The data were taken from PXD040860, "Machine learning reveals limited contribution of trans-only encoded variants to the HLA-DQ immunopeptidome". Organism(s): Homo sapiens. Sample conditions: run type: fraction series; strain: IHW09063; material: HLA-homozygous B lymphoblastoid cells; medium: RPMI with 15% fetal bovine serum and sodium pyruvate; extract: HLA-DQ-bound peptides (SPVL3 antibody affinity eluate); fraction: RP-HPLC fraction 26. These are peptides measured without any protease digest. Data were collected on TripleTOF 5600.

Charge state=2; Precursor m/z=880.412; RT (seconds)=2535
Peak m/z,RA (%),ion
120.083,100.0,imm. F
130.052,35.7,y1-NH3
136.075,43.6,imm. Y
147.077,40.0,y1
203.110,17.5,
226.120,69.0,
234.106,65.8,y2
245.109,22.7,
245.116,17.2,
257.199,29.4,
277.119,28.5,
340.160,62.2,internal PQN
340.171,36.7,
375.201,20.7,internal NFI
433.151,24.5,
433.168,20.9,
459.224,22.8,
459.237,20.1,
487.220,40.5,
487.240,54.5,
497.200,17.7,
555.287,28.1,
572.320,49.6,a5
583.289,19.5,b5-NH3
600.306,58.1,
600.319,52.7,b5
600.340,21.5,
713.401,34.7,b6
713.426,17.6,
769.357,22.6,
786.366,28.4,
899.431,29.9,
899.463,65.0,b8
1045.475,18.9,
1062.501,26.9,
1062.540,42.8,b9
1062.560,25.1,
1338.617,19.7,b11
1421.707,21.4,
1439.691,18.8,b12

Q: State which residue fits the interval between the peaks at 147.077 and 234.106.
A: The step is 87.029; serine (S) has residue mass 87.032 and matches it.

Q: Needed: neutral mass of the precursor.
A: The expression (m/z − 1.00728) × 2 evaluates to 1758.809 Da.

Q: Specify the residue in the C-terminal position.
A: Residue: glutamine (Q).

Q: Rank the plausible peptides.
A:
1) IPQNFIADYFETSSQ: 0.99

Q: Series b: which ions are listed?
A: b5, b6, b8, b9, b11 and b12.

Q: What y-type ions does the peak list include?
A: y1 and y2.

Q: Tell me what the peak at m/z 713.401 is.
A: The signal at m/z 713.401 corresponds to b6, namely the first 6 residues (IPQNFI), charge 1+.